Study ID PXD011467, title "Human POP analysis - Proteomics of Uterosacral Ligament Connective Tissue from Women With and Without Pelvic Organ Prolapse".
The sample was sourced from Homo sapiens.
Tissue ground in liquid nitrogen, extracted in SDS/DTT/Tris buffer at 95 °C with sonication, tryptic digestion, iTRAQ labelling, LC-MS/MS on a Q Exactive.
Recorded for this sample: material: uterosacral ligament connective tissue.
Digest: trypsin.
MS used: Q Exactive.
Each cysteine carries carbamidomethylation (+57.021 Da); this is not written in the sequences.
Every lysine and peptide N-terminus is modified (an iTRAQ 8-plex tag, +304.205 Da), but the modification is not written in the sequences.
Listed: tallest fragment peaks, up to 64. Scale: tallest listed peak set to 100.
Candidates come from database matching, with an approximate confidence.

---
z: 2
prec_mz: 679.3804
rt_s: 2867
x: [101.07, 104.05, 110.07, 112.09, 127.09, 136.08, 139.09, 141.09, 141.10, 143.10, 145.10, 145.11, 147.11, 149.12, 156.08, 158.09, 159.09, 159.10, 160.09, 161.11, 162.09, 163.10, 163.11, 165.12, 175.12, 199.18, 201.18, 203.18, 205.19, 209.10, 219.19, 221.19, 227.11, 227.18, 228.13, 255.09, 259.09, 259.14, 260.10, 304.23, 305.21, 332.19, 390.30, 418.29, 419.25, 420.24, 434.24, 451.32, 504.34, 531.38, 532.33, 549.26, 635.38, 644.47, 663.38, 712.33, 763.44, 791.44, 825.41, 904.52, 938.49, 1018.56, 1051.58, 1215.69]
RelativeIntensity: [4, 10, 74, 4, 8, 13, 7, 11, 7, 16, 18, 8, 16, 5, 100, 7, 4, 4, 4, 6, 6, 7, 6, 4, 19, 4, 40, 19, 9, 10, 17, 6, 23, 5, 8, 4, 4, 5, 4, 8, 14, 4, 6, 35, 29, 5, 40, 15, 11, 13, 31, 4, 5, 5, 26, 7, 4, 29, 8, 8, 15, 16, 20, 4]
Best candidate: NLMQLNLAH [firm, 99%]
Monoisotopic mass: 1356.7491 Da
Precursor error: -2.1 ppm
Matched intensity: 46%
Protein match: Prolargin (PRELP, P51888)
Species: Homo sapiens
Precursor neutral mass: 1356.746 Da
Peptide ends: one end was not made by the enzyme
Residues whose order the peaks leave open: none
Annotation:
y1	156.08
imm(H)	110.07
b2	532.33
b1	419.25
b4	791.44
b3	663.38
y2	227.11
b6	1018.56
tag ion	305.21
a2	504.34
y2-18	209.10
imm(M)	104.05
b5	904.52
internal LN	228.13
a3	635.38
imm(Q)	101.07
a4	763.44
internal MQ	260.10